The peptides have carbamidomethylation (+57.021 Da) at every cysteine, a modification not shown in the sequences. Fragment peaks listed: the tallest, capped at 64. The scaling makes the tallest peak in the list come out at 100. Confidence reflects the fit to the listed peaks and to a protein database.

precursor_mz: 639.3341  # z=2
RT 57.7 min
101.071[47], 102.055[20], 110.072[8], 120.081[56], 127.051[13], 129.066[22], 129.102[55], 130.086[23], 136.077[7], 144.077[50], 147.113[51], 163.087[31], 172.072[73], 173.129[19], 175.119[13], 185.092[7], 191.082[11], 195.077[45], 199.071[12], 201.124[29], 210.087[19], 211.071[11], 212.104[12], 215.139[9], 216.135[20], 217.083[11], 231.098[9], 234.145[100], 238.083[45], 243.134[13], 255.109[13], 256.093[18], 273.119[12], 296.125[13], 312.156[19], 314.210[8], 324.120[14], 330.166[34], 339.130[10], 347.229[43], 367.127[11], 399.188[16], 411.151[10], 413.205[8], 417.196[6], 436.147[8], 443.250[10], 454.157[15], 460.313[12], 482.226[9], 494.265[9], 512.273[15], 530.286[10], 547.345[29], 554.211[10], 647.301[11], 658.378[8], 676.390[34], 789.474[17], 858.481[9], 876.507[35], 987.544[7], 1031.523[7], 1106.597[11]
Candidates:
1. (carb)-QTESLESLLSK: 0.99
Mods: carbamylation on the N-terminus | Calculated monoisotopic mass: 1276.6511 Da | Precursor error: +2.0 ppm | Intensity explained: 64% | Species: Homo sapiens | Precursor neutral mass: 1276.654 Da | Order not fixed by the main ion series: none
Assigned peaks:
101.07	Q immonium
102.06	E immonium
129.10	y1-H2O
130.09	y1-NH3
144.08	a1
147.11	y1
172.07	b1
173.13	SL-CO internal
199.07	ES-H2O internal
201.12	SL internal
215.14	LE-CO internal
216.14	y2-H2O
217.08	ES internal
231.10	TE internal
234.15	y2
243.13	LE internal
255.11	b2-H2O
256.09	b2-NH3
273.12	b2
312.16	ESL-H2O internal
314.21	SLL internal
330.17	ESL internal
347.23	y3
417.20	SLES internal
443.25	LESL internal
460.31	y4
547.35	y5
658.38	y6-H2O
676.39	y6
789.47	y7
876.51	y8
987.54	y9-H2O
1106.60	y10

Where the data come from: The sample material stems from Homo sapiens. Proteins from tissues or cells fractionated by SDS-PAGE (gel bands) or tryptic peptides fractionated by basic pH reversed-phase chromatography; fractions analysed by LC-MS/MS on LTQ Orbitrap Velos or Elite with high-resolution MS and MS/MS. Conditions of this sample: clinical group: histologically normal; time: adult; material: monocytes; extract: basic reversed-phase peptide fractionation; method: basic reversed-phase fractionation, LTQ Orbitrap Velos; fraction: 05. Enzyme: trypsin. Precursor fragmentation: HCD.